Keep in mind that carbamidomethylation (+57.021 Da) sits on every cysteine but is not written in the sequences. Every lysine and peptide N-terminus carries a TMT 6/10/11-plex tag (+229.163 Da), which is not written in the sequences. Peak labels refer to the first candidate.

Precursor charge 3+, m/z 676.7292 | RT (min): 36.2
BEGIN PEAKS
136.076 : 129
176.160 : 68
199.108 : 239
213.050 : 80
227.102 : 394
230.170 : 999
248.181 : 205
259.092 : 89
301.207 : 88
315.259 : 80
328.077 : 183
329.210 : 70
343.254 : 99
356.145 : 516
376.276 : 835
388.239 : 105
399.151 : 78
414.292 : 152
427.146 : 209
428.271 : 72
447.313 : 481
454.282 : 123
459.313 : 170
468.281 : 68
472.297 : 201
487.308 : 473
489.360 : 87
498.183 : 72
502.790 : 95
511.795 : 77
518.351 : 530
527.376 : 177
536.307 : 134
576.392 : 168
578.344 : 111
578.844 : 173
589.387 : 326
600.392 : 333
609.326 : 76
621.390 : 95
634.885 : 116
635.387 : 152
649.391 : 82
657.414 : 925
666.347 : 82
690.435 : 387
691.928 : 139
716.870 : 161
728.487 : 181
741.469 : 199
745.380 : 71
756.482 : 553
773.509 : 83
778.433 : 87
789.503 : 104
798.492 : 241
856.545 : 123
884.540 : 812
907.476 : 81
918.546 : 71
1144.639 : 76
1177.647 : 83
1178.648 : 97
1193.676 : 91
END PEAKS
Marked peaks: y(1) (376.276); y(2) (447.313); y(3) (518.351); y(4) (589.387); y(5) (690.435); y(6) (789.503); y(7) (918.546); y(9) (1144.639); b(2) (388.239); b(3) (487.308); b(4) (600.392); b(5) (657.414); b(6) (756.482); b(7) (884.540); a(3) (459.313); a(6) (728.487); a(7) (856.545); int. PE-CO (199.108); int. PE (227.102); int. EE (259.092); int. PEE (356.145); cleaved tag (230.170)
Proposed peptides:
* TGVIGVQPEEVTAAAK - 99%
PTMs: only the fixed ones | Theoretical neutral mass: 2027.1669 Da | Precursor error: -0.5 ppm | Bond coverage: 13 of 15 | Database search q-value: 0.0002 | From protein: Deubiquitinating protein VCPIP1 (Vcpip1, Q8CF97) | Organism: Rattus norvegicus | Observed mass: 2027.166 Da | Stretches of unproven order: T1-G2, P8-E9

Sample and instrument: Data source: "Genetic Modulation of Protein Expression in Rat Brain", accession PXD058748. The sample is from Rattus norvegicus. Conditions of this sample: material: whole brain. Proteolysis was carried out with trypsin. Fragment spectra were generated by HCD and measured on Orbitrap Fusion.